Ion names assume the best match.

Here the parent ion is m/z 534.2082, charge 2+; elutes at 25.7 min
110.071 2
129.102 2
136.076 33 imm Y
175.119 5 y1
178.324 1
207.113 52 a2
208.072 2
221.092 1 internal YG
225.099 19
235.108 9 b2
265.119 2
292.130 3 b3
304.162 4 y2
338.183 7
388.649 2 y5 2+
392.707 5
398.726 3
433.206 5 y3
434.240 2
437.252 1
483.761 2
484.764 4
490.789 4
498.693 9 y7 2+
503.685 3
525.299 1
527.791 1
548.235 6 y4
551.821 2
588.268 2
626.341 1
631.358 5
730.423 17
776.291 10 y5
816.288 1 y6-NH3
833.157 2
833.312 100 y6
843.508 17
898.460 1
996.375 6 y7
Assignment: AYGC[Nethylmaleimide]DEER (0.99)
PTMs: N-ethylmaleimide on C4 | Formula: C43H62N12O18S | Precursor error: -0.7 ppm | Bond coverage: 7 of 7 | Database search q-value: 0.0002 | Order not fixed by the main ion series: none
Another precursor seems to contribute: SHIVNSLAAR/2 at m/z 534.30, with b2 225.099, b3 338.183, b4 437.252, y6 631.358, y7 730.423, y8 843.508

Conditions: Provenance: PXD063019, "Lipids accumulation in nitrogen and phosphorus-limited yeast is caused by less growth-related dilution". Organisms in this study: Yarrowia lipolytica and Rhodotorula toruloides. Recorded for this sample: strain: IFO0880; material: cells; method: label-free data-dependent acquisition, Orbitrap Fusion Lumos. Proteolytic enzyme: trypsin. For these spectra the fragmentation method was HCD.